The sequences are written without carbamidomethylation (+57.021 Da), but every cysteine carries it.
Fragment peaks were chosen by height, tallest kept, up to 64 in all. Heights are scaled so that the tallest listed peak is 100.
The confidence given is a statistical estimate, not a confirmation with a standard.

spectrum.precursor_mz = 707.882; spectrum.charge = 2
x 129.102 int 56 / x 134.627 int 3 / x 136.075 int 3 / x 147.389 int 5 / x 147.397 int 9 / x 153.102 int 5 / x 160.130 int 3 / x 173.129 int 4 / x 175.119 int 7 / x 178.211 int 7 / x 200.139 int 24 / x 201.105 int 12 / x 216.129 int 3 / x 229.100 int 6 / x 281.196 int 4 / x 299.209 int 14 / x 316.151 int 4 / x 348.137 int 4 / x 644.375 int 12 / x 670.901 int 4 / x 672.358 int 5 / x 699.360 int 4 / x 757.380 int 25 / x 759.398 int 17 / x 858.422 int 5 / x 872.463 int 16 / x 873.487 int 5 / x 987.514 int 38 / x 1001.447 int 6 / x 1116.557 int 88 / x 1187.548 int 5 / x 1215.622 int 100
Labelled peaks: 175.119 y(1) +R | 644.375 y(5) | 759.398 y(6) +D | 987.514 y(8) +DI | 1116.557 y(9) +E | 1215.622 y(10) +V | 672.358 y(11)^2 +K | 200.139 b(2) +AK | 299.209 b(3) +V | 281.196 b(3)-H2O | 699.360 precursor-NH3^2
Best hit: AKVEDIDENLLR
Match probability: 99%
Molecular formula: C60H103N17O22; Theoretical neutral mass: 1413.7464 Da; Share of listed intensity explained: 63%; Cleavages seen: 7 of 11; Observed mass: 1413.749 Da

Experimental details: Organisms in this study: Spodoptera frugiperda and Trichoplusia ni. Conditions of this sample: strain: High Five; material: cells; extract: tryptic peptides, high pH reversed-phase prefractionated; method: MaxQuant Andromeda peak list, HCD FTMS. Protein cleavage by trypsin. Multiply charged fragments may be listed at their singly charged m/z, since the data were charge-deconvoluted.